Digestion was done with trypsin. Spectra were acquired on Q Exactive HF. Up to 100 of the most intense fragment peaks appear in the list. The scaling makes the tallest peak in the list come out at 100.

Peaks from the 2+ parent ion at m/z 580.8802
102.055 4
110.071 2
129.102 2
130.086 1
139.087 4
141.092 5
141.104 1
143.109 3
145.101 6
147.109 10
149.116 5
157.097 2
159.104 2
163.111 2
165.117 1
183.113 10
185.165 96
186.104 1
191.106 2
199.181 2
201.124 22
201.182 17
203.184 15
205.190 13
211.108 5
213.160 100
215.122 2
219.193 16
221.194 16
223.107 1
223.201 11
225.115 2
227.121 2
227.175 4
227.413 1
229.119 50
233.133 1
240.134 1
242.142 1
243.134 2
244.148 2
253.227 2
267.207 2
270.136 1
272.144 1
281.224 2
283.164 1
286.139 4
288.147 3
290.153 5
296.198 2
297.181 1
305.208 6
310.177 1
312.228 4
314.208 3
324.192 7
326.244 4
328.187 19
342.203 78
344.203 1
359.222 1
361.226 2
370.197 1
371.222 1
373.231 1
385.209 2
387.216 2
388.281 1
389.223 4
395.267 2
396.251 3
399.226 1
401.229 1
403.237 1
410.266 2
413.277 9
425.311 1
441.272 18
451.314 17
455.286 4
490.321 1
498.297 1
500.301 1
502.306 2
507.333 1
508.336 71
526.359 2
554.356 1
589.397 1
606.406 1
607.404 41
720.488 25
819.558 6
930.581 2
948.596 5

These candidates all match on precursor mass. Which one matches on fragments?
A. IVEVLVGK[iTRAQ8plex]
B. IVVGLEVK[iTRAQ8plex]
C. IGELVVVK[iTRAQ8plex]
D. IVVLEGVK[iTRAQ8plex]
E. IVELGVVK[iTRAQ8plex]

Candidate A.

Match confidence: 99%
Explained peaks:
  102.055 imm E
  129.102 int VG-CO
  157.097 int VG
  185.165 a2
  201.124 int VE-CO
  211.108 int VE-H2O
  213.160 b2
  229.119 int VE
  310.177 int VEV-H2O
  312.228 int VLV
  314.208 a3
  324.192 b3-H2O
  328.187 int VEV
  342.203 b3
  413.277 a4
  441.272 b4
  451.314 y1
  508.336 y2
  526.359 a5
  554.356 b5
  589.397 y3-H2O
  607.404 y3
  720.488 y4
  819.558 y5
  930.581 y6-H2O
  948.596 y6